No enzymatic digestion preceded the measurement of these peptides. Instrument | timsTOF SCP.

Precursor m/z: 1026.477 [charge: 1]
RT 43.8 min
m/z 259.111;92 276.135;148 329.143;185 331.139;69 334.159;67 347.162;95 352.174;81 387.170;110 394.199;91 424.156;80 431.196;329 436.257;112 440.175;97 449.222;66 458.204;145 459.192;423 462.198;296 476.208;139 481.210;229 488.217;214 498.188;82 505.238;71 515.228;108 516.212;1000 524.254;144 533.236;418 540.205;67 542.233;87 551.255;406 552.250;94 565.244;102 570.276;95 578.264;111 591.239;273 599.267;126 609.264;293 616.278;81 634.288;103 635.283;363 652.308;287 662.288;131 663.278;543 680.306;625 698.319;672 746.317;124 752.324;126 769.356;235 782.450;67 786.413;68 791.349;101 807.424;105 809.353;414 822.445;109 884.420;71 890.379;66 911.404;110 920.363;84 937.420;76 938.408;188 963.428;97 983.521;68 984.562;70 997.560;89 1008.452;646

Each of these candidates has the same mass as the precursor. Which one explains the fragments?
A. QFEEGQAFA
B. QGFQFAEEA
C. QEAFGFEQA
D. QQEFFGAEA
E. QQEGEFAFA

QEAFGFEQA, listed as C. b and y ions matched: 3 for A, 1 for B, 10 for C, 4 for D and 1 for E.

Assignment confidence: 0.90
Labelled peaks: 347.162 y3 | 551.255 y5 | 698.319 y6 | 769.356 y7 | 329.143 b3 | 476.208 b4 | 533.236 b5 | 680.306 b6 | 809.353 b7 | 937.420 b8 | 752.324 y7-NH3 | 458.204 b4-H2O | 459.192 b4-NH3 | 515.228 b5-H2O | 516.212 b5-NH3 | 662.288 b6-H2O | 663.278 b6-NH3 | 791.349 b7-H2O | 920.363 b8-NH3 | 505.238 a5 | 652.308 a6 | 1008.452 prec-H2O | 276.135 int(AFG) | 462.198 int(GFEQ) | 481.210 int(FGFE) | 552.250 y5 iso1